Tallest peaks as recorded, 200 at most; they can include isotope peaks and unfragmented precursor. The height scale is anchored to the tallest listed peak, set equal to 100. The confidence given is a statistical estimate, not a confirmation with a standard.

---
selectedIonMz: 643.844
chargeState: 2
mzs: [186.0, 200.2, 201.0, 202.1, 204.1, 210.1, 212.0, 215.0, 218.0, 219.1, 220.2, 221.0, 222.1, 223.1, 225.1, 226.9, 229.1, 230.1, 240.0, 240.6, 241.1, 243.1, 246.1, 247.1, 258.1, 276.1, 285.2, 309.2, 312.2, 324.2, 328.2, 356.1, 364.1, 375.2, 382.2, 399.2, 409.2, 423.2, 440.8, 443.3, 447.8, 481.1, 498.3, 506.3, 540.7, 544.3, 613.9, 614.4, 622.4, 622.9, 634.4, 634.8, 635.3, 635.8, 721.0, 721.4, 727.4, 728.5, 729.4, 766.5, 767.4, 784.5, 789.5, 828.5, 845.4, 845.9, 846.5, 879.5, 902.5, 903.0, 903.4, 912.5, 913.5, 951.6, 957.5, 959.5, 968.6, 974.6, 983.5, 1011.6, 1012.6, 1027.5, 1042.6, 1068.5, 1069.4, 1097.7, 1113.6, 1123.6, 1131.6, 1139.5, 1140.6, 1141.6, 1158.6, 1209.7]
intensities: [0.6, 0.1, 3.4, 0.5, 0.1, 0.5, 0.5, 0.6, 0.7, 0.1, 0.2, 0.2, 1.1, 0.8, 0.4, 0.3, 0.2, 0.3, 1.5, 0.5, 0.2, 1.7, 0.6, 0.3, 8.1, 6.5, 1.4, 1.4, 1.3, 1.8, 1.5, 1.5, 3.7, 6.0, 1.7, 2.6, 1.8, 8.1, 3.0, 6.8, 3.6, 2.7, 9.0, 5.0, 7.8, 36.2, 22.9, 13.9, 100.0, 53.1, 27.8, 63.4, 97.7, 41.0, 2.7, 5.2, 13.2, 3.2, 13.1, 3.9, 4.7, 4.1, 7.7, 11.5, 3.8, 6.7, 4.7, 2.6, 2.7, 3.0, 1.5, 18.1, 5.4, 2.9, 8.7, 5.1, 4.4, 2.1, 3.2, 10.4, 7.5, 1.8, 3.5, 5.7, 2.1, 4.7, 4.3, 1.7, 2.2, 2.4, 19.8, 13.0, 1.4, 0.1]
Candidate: [+43.0058]-QRAVSAAGQVEK
How sure: medium, 75%
Assignments: 258.1 -> y2-H2O, 276.1 -> y2, 375.2 -> y3, 399.2 -> b3, 498.3 -> b4, 614.4 -> y6-NH3, 635.3 -> prec-H2O++, 727.4 -> b7, 728.5 -> b7 iso1, 766.5 -> b8-H2O, 767.4 -> b8-NH3, 784.5 -> b8, 789.5 -> y8, 912.5 -> b9, 913.5 -> b9 iso1, 959.5 -> y10, 983.5 -> a10, 1011.6 -> b10, 1012.6 -> b10 iso1, 1097.7 -> y11-H2O, 1140.6 -> b11, 1141.6 -> b11 iso1

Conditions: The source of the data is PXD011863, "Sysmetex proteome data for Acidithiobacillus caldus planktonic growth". Organism of origin: Acidithiobacillus caldus. Experimental condition: material: planktonic cells. Proteins were digested with trypsin. The mass spectrometer used for acquisition was LTQ Orbitrap Elite. Fragment masses are of low resolution, good to about 0.5 m/z.